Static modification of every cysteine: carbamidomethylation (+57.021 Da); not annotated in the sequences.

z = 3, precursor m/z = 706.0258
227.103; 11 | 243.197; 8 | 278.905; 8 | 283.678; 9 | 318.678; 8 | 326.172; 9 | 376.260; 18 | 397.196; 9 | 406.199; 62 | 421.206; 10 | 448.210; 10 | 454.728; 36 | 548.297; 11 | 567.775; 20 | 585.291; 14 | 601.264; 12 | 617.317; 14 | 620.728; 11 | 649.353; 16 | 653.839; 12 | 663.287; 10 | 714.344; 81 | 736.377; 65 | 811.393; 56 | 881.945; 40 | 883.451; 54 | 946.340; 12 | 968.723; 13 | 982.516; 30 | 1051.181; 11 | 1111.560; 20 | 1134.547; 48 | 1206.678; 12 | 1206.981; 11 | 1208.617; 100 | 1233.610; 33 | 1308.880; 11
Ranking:
1. IERGEEPPPEVFSTGDTKK (99%)
Mods: none
Chemical formula: C92H146N24O33
Calculated monoisotopic mass: 2115.0484 Da
Precursor error: +3.4 ppm
Share of listed intensity explained: 78%
Protein match: AT-rich interactive domain-containing protein 1B (ARID1B, Q8NFD5)
Protein positions: 1226-1244
Protein's organism: Homo sapiens
Interpreted peaks: y11 1208.617, b6 714.344, y7 736.377, b7^2 406.199, b7 811.393, y8 883.451, b10 1134.547, b8^2 454.728, b11 1233.610, y9 982.516, y10 1111.560, b10^2 567.775, y3 376.260, y6 649.353, b11^2 617.317, b5 585.291, internal EP 227.103, y5 548.297, internal EPPP 421.206, internal PEV 326.172, b7-18^2 397.196

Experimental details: The sample was sourced from Homo sapiens. The peptides come from proteins digested with trypsin. Fragmented by HCD.